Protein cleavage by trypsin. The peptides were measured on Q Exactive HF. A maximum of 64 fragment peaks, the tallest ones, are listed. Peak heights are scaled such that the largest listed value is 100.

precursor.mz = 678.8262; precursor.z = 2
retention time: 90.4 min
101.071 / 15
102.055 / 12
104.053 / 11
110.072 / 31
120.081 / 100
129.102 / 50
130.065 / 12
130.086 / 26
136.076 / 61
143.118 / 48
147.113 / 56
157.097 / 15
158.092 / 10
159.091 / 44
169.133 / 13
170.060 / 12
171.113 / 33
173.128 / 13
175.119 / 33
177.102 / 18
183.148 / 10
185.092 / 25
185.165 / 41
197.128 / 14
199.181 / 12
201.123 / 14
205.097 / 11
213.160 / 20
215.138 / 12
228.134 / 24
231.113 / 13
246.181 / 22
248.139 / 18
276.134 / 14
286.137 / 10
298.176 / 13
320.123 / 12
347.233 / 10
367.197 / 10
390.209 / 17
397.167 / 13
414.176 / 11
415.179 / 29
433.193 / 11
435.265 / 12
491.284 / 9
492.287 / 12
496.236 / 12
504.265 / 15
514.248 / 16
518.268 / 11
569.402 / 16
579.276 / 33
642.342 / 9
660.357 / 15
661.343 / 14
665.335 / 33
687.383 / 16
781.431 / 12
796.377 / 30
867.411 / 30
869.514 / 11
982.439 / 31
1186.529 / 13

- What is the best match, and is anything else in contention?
  GLGFDAMFQGTGR
P(correct): 0.90

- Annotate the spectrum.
  101.071 [imm. Q] | 104.053 [imm. M] | 120.081 [imm. F] | 143.118 [a2] | 158.092 [y1-NH3] | 171.113 [b2] | 175.119 [y1] | 228.134 [b3] | 320.123 [internal-GFD] | 390.209 [y4] | 518.268 [y5] | 665.335 [y6] | 796.377 [y7] | 867.411 [y8] | 982.439 [y9] | 1186.529 [y11]

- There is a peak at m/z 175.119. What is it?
  You are looking at y1 at m/z 175.119, which corresponds to the last residue (R), charge 1+.

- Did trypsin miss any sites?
  Count: 0.

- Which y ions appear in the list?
  y1, y4, y5, y6, y7, y8, y9 and y11.